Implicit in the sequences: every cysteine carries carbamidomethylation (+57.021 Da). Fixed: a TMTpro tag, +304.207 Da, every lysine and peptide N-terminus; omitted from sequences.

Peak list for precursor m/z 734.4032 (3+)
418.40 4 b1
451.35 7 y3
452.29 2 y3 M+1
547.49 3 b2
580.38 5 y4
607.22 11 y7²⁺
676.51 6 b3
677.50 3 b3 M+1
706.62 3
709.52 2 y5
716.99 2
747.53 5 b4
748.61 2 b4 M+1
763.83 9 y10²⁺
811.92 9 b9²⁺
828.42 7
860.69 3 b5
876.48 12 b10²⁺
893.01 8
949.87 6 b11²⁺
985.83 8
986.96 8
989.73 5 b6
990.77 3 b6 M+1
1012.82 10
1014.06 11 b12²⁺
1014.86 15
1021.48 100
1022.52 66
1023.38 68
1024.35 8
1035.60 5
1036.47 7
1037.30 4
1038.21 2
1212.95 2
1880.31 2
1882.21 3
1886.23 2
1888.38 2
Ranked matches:
- LEEALEAKEEFER [very strong]
Precursor mass error: +0.2 ppm
Explained intensity: 25%
Backbone bonds with an ion: 11 of 12
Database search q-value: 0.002
From protein: Myosin-10 (MYH10, P35580)
Organism: Homo sapiens
Termini: one end was not made by the enzyme
Residues whose order the peaks leave open: A7-K8

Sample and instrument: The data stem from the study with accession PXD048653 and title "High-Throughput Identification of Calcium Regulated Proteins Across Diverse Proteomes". The sample originates from Homo sapiens. Digestion protease: trypsin. Fragment spectra were generated by CID and measured on Orbitrap Eclipse. Fragments were measured at unit resolution, so match them within 0.5 m/z.